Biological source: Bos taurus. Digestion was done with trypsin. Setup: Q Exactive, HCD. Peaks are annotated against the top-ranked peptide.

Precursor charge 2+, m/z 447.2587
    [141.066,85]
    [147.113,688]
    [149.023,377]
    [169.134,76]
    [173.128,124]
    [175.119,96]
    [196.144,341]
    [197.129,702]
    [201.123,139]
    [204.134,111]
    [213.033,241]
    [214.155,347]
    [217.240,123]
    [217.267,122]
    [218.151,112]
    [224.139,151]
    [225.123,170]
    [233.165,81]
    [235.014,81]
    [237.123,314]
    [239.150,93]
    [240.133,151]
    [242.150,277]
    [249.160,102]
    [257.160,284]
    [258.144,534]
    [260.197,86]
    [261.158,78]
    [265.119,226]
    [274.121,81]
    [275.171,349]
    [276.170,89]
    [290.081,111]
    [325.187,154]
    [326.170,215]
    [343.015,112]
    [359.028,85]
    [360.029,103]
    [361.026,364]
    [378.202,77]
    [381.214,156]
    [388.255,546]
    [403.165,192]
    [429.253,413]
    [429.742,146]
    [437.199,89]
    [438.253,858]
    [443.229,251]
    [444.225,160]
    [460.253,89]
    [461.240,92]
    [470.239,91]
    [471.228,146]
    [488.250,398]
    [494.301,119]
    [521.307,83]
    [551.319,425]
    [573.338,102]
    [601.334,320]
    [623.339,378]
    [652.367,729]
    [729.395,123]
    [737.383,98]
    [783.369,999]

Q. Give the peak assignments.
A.
147.113 y1
275.171 y2
388.255 y3
551.319 y4
652.367 y5
242.150 b2
257.160 y2-H2O
258.144 y2-NH3
224.139 b2-H2O
225.123 b2-NH3
325.187 b3-H2O
326.170 b3-NH3
488.250 b4-H2O
601.334 b5-H2O
729.395 b6-H2O
214.155 a2
438.253 p-H2O++
237.123 internal TY-CO
265.119 internal TY
378.202 internal LTY

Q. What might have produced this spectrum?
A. QLTYIQK
Chance of being right: 99%